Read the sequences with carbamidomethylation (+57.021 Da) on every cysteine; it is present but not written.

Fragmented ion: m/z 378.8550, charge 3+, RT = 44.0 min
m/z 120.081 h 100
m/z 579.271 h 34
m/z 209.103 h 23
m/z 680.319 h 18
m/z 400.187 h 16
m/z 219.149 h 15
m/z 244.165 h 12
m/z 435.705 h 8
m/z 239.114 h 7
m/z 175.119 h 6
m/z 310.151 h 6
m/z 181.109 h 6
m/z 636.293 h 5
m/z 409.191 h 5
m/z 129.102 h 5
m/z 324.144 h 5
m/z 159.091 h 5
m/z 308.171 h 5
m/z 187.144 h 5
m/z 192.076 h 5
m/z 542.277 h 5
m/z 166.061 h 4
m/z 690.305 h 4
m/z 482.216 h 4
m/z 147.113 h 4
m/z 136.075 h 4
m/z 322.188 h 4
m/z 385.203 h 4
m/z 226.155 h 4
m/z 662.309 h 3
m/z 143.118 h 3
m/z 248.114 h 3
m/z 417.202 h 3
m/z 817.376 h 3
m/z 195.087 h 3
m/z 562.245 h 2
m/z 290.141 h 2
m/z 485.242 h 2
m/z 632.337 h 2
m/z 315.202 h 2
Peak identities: {"y1 +R": 175.119, "y2 +F": 322.188, "y3 +C": 482.216, "y4 +P": 579.271, "y4++": 290.141, "y5 +T": 680.319, "y6 +H": 817.376, "y6++": 409.191, "y4-NH3": 562.245, "y5-H2O": 662.309, "y6-H2O++": 400.187, "y7-H2O++": 435.705, "y8-H2O++": 485.242, "a2": 219.149, "internal-AH-CO": 181.109, "internal-AH": 209.103, "internal-HT": 239.114, "internal-VAH": 308.171, "internal-AHT": 310.151, "immonium F": 120.081}
Peptide: FVAHTPCFR 0.99
PTMs: only the fixed ones | Chemical formula: C52H75N15O12S | Share of listed intensity explained: 76% | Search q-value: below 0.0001 | From protein: Serine--tRNA ligase (serS, Q1LQJ5) | Position in protein: 263-271 | Protein's organism: Cupriavidus metallidurans | Precursor neutral mass: 1133.543 Da | Residues the ladder does not order: F1-A3

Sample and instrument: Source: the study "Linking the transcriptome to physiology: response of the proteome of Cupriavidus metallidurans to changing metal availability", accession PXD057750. This one is from Cupriavidus metallidurans CH34. Recorded for this sample: medium: Tris-buffered mineral salt medium with sodium gluconate. Digest: trypsin. Acquisition: HCD on Orbitrap Exploris 480.